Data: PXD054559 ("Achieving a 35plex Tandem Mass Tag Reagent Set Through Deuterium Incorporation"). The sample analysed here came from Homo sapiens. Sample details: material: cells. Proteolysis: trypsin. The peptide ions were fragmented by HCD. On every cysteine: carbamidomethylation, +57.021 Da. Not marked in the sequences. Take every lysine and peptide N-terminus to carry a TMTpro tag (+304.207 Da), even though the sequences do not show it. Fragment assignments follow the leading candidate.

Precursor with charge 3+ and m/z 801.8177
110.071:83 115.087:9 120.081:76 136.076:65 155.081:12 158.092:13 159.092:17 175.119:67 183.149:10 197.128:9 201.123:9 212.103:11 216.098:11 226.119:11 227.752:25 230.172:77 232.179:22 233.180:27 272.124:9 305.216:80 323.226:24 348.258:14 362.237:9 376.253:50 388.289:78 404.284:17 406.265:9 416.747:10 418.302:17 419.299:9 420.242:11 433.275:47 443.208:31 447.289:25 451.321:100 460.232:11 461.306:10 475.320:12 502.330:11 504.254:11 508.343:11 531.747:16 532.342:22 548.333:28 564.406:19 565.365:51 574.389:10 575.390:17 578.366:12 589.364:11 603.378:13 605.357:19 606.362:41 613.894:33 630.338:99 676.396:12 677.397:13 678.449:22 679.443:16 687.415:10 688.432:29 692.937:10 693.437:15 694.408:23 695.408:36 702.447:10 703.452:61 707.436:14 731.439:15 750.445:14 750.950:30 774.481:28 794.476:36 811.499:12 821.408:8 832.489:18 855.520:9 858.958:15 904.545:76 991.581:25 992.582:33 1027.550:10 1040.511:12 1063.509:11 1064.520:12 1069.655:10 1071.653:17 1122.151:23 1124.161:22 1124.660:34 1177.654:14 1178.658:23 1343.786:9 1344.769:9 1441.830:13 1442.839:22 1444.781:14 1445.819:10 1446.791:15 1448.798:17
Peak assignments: 451.321 = y1+ +K | 565.365 = y2+ +N | 694.408 = y3+ +E | 904.545 = y5+ +PL | 991.581 = y6+ +S | 1177.654 = y7+ +W | 376.253 = b1+ +A | 447.289 = b2+ +A | 548.333 = b3+ +T | 695.408 = b4+ +F | 794.476 = b5+ +V | 613.894 = b6++ +K | 750.445 = b8++ +WS | 855.520 = b10++ +PL | 676.396 = y3-H2O+ | 677.397 = b4-H2O+ | 348.258 = a1+ | 419.299 = a2+ | 120.081 = F immonium | 159.092 = W immonium | 305.216 = whole tag
Suggested sequence: AATFVKWSPLENK
Certainty: 90%
Modified residues: only the fixed ones
Molecular formula: C94[13C]21H182N20[15N]6O28
Calculated monoisotopic mass: 2402.4144 Da
From protein: Actin-related protein 2/3 complex subunit 1A (ARPC1A, Q92747)
Protein positions: 98-110
Precursor neutral mass: 2402.431 Da
Order not fixed by the main ion series: P9-L10